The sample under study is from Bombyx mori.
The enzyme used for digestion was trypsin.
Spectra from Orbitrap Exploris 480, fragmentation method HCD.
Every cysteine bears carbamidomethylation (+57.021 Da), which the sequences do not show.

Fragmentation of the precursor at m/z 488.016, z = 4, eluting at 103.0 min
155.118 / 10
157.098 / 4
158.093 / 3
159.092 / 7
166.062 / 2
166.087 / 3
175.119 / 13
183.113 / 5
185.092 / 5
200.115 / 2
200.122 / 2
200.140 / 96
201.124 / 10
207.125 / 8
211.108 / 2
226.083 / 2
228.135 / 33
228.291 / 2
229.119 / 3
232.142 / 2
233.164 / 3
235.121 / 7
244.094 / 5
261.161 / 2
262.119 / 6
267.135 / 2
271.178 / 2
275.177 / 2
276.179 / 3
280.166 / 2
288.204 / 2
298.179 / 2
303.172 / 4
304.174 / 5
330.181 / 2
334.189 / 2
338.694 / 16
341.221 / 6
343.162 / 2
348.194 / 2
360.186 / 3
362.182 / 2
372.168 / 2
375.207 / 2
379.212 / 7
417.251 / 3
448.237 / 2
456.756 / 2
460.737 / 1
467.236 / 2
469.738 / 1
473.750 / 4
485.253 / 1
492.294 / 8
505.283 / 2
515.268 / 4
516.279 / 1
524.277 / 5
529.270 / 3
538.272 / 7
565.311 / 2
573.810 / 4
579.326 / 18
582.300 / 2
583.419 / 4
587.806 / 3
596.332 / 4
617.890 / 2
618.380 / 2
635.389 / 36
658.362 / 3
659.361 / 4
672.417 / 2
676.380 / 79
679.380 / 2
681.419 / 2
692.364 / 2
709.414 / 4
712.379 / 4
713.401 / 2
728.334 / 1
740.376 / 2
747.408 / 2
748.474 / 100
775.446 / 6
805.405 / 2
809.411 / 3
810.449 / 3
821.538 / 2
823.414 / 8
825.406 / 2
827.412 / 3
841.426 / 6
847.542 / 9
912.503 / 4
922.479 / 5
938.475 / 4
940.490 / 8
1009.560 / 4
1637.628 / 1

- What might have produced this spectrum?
  VENLHFSLPHVPSIFGR, 0.99

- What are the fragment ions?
  676.380 -> y6, 579.326 -> y5, 338.694 -> y6^2, 175.119 -> y1, 201.124 -> a2, 940.490 -> b8, 492.294 -> y4, 379.212 -> y3, 775.446 -> y7, 922.479 -> b8-18, 596.332 -> y11-18^2, 659.361 -> y6-17, 912.503 -> y8, 712.379 -> a6, 1009.560 -> y9, 229.119 -> b2, 158.093 -> y1-17, 658.362 -> y6-18, 827.412 -> b7, 587.806 -> b10^2, 280.166 -> int. SLP-18, 232.142 -> y2, 211.108 -> b2-18, 298.179 -> int. SLP, 334.189 -> int. PHV, 505.283 -> y9^2, 740.376 -> b6, 330.181 -> y6-17^2, 362.182 -> y3-17, 747.408 -> y13^2, 372.168 -> int. HFS, 348.194 -> int. FSL, 456.756 -> y8^2, 343.162 -> b3, 485.253 -> int. LHFS

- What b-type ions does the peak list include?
  b2, b3, b6, b7, b8 and b10.

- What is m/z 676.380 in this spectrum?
  The peak at m/z 676.380 belongs to y6, i.e. the last 6 residues (PSIFGR), charge 1+.

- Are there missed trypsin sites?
  None were missed.